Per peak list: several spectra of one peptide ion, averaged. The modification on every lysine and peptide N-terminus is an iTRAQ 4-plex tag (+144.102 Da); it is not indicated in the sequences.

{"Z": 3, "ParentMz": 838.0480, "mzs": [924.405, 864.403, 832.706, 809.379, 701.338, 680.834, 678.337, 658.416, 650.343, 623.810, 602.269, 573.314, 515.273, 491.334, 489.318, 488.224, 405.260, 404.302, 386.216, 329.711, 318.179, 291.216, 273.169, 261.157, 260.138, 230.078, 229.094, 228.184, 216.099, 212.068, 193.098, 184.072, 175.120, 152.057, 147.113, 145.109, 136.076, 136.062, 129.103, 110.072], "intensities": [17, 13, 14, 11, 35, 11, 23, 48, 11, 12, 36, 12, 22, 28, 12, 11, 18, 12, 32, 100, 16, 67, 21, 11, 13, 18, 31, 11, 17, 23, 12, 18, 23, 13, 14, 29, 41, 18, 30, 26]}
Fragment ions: imm. Y 136.076 | intact tag 145.109 | y1+ 175.120 | b1+ 273.169 | y4++ 329.711 | y3+ 386.216 | b3+ 515.273 | y9++ 623.810 | a4+ 650.343 | y4+ 658.416 | b4+ 678.337 | y10++ 680.834 | b5+ 809.379 | b6+ 924.405
Hits:
1. QQNYMDNNNNNNMDKPNR (0.99)
Formula: C94[13C]6H158N34[15N]2O36S2
Share of listed intensity explained: 43%
Backbone bonds with an ion: 10 of 17

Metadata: This sample is of Plasmodium falciparum origin. The experiment used HCD for fragmentation.